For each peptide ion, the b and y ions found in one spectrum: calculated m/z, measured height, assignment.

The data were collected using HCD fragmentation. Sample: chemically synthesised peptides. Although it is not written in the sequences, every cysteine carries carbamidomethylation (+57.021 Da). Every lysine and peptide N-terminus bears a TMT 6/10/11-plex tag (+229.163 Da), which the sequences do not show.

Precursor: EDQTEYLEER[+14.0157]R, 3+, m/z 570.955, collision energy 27
173.121/100.00 y2++
175.119/37.99 y1
237.643/52.98 y3++
359.213/8.00 b1
440.238/73.00 y6++
474.240/46.00 b2
504.759/7.00 y7++
602.298/18.99 b3
603.321/9.00 y4
619.312/95.02 y9++
676.826/18.01 y10++
703.346/13.00 b4
716.405/8.00 y5
768.873/52.00 b10++
832.389/52.00 b5
995.452/13.00 b6
1237.579/15.00 b8
1366.621/15.00 b9

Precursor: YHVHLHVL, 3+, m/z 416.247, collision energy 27
132.102/12.00 y1
231.170/13.00 y2
265.650/9.00 b2++
309.690/8.00 y5++
315.184/2.00 b3++
359.224/6.00 y6++
368.229/7.00 y3
383.714/27.00 b4++
393.234/8.00 b1
440.256/23.00 b5++
481.313/4.00 y4
508.785/100.00 b6++
530.292/29.00 b2
558.319/14.00 b7++
618.372/7.00 y5
629.361/12.00 b3
717.441/1.00 y6
766.420/11.00 b4
879.504/22.00 b5

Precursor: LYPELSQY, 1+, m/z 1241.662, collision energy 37
310.140/1.00 y2
343.254/100.00 b1
506.318/48.00 b2
603.370/2.00 b3
732.413/15.00 b4
845.497/3.00 b5
932.529/1.00 b6

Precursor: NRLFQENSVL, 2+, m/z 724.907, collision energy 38
132.102/5.00 y1
231.170/8.00 y2
344.213/3.00 b1
444.766/13.00 b5++
500.314/7.00 b2
509.288/37.01 b6++
566.309/87.99 b7++
609.825/100.00 b8++
613.398/3.00 b3
659.359/21.00 b9++
760.467/5.00 b4
888.525/4.00 b5
1017.568/6.00 b6
1105.600/1.00 y9
1131.611/6.00 b7
1218.643/8.00 b8

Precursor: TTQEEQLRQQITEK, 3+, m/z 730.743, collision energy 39
253.163/13.00 y2++
303.687/1.00 y3++
331.218/52.98 b1
376.276/100.00 y1
432.266/30.00 b2
505.318/39.99 y2
560.324/36.01 b3
566.338/10.00 y7++
606.366/93.99 y3
608.330/30.00 b8++
622.880/10.00 y8++
672.359/11.00 b9++
686.909/38.99 y9++
689.367/60.01 b4
719.450/43.99 y4
736.389/24.00 b10++
751.430/29.00 y10++
792.931/8.00 b11++
815.952/9.00 y11++
818.409/43.99 b5
843.455/7.00 b12++
847.509/21.00 y5
879.981/13.00 y12++
907.976/17.00 b13++
930.505/33.01 y13++
946.468/37.01 b6
975.567/20.00 y6
1059.552/13.00 b7
1215.653/5.00 b8
1343.712/2.00 b9

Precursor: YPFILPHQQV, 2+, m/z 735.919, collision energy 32
118.086/1.00 y1
246.145/3.00 y2
374.203/10.00 y3
393.234/56.01 b1
490.286/2.00 b2
511.262/14.00 y4
549.321/30.00 b7++
608.315/50.98 y5
613.350/43.99 b8++
637.355/18.99 b3
677.379/26.00 b9++
721.399/6.00 y6
750.439/62.99 b4
834.483/1.00 y7
863.523/100.00 b5
960.576/3.00 b6
1078.604/8.00 y9
1097.635/12.00 b7
1225.693/1.00 b8

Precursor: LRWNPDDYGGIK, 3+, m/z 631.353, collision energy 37
250.181/6.00 b2++
343.221/1.00 b3++
343.254/3.00 b1
376.276/36.01 y1
400.242/10.00 b4++
448.769/5.00 b5++
489.360/8.00 y2
499.355/4.00 b2
506.282/50.98 b6++
546.381/18.01 y3
547.290/4.00 y8++
563.796/100.00 b7++
603.403/45.00 y4
645.327/8.00 b8++
673.838/9.00 b9++
685.435/2.00 b3
702.349/13.00 b10++
758.891/4.00 b11++
766.466/40.99 y5
775.402/1.00 y11++
799.478/8.00 b4
881.493/23.00 y6
996.520/4.00 y7
1011.557/5.00 b6
1093.573/8.00 y8
1126.584/12.00 b7
1207.616/1.00 y9
1289.648/1.00 b8
1346.669/1.00 b9
1403.691/3.00 b10
1516.775/1.00 b11

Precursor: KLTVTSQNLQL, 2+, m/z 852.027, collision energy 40
132.102/7.00 y1
260.160/8.00 y2
501.342/64.99 b5++
544.858/58.01 b6++
587.428/47.00 b1
608.887/83.98 b7++
665.908/100.00 b8++
700.512/20.00 b2
722.450/11.00 b9++
786.480/1.00 b10++
801.560/32.01 b3
900.628/23.00 b4
1001.676/17.00 b5
1088.708/11.00 b6
1216.767/8.00 b7
1330.809/13.00 b8

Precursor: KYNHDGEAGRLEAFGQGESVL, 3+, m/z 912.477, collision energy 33
132.102/11.11 y1
231.170/15.87 y2
294.218/4.76 b1++
318.202/1.59 y3
375.749/6.35 b2++
432.771/14.29 b3++
501.300/20.64 b4++
558.814/100.00 b5++
587.324/6.35 b6++
587.428/15.87 b1
651.846/19.05 b7++
687.364/7.94 b8++
715.875/3.18 b9++
717.373/1.59 y14++
793.926/9.53 b10++
836.415/60.31 y8
850.468/4.76 b11++
864.534/9.53 b3
907.452/9.53 y9
914.989/28.59 b12++
950.508/15.87 b13++
1001.593/6.35 b4
1024.042/19.05 b14++
1052.552/12.70 b15++
1116.620/36.51 b5
1145.092/11.11 b17++
1209.614/28.59 b18++
1253.130/7.94 b19++
1619.802/6.35 y16

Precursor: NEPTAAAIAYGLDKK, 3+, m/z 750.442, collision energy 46
344.213/93.02 b1
367.270/28.00 y2++
376.276/56.98 y1
424.784/2.00 y3++
473.256/100.00 b2
481.326/2.00 y4++
509.837/4.00 y5++
570.308/9.00 b3
591.368/5.00 y6++
626.887/2.00 y7++
671.356/30.00 b4
683.429/2.00 y8++
733.534/30.00 y2
742.393/45.00 b5
813.430/45.00 b6
848.561/5.00 y3
884.468/37.01 b7
961.645/2.00 y4
997.552/6.00 b8
1018.666/8.00 y5
1068.589/5.00 b9
1181.729/6.00 y6
1252.767/5.00 y7

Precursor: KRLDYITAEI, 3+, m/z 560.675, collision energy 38
132.102/42.99 y1
261.145/5.00 y2
372.268/3.00 b2++
486.324/100.00 b4++
567.855/41.99 b5++
624.397/41.99 b6++
674.921/91.02 b7++
710.440/75.98 b8++
774.961/64.99 b9++

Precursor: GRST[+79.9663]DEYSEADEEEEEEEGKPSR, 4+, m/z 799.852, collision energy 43
175.119/83.01 y1
222.150/62.99 b2++
262.151/11.00 y2
265.666/18.01 b3++
287.192/13.00 b1
358.734/8.00 y4++
359.204/100.00 y3
387.245/66.02 y5++
413.687/72.02 b5++
443.293/9.00 b2
451.766/28.00 y6++
478.208/28.00 b6++
516.288/26.00 y7++
559.740/11.00 b7++
580.809/33.01 y8++
645.330/35.01 y9++
709.852/25.00 y10++
760.809/10.00 b11++
773.483/40.99 y5
774.373/18.01 y11++
838.894/28.00 y12++
896.408/13.00 y13++
902.526/22.00 y6
931.926/21.00 y14++
1031.568/11.00 y7
1160.611/20.00 y8
1289.653/15.00 y9